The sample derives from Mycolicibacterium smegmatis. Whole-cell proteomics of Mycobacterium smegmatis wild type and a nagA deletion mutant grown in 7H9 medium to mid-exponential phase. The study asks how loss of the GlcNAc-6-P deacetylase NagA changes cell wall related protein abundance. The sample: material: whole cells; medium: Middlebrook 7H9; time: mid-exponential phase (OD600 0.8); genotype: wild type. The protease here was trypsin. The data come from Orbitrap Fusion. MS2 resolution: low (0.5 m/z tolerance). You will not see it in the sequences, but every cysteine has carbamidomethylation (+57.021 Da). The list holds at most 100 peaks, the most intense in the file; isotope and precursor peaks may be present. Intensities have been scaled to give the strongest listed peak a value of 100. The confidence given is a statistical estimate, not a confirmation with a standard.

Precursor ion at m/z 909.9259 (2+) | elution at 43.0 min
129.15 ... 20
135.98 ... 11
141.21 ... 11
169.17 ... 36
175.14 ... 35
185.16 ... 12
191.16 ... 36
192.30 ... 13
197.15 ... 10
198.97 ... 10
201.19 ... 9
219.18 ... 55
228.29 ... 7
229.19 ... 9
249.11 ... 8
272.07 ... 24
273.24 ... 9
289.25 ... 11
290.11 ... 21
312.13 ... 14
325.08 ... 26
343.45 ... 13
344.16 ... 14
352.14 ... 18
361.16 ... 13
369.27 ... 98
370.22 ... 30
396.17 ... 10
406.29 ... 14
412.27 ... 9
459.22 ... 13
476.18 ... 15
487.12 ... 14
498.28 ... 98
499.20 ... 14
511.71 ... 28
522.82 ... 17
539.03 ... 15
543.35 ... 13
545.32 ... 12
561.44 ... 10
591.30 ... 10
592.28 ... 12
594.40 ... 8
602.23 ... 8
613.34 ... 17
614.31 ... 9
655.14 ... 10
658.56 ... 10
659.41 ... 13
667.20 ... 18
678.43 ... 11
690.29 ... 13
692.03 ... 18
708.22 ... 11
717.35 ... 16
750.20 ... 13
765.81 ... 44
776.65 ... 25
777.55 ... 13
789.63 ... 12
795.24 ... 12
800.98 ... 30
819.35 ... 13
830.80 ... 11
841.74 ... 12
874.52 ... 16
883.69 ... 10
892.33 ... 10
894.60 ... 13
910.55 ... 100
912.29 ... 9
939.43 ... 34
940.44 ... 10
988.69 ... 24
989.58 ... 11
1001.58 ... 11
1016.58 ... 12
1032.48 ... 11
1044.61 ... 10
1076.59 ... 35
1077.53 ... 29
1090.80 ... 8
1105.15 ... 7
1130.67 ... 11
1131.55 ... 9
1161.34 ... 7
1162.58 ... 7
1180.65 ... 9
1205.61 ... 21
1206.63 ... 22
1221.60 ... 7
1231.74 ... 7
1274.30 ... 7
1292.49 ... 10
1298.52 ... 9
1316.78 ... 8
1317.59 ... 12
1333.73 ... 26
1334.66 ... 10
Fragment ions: 135.98 is imm(Y), 175.14 is y1, 191.16 is a2, 201.19 is b2-H2O, 219.18 is b2, 290.11 is b3, 369.27 is y3, 370.22 is y3 isotope, 498.28 is y4, 499.20 is y4 isotope, 539.03 is y8++, 613.34 is y5, 765.81 is y12++, 800.98 is y13++, 874.52 is y14++, 939.43 is y7, 940.44 is y7 isotope, 1076.59 is y8, 1077.53 is y8 isotope, 1205.61 is y9, 1206.63 is b10, 1333.73 is y10, 1334.66 is y10 isotope
Putative IDs: {"AFAPVQEHYYDEPPR": "99%"}
Mass error: -0.0 ppm
Explained intensity: 40%
Backbone bonds with an ion: 11 of 14
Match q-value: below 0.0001
Species: Mycolicibacterium smegmatis
Observed mass: 1817.837 Da
Order not shown by the fragments: P4-V5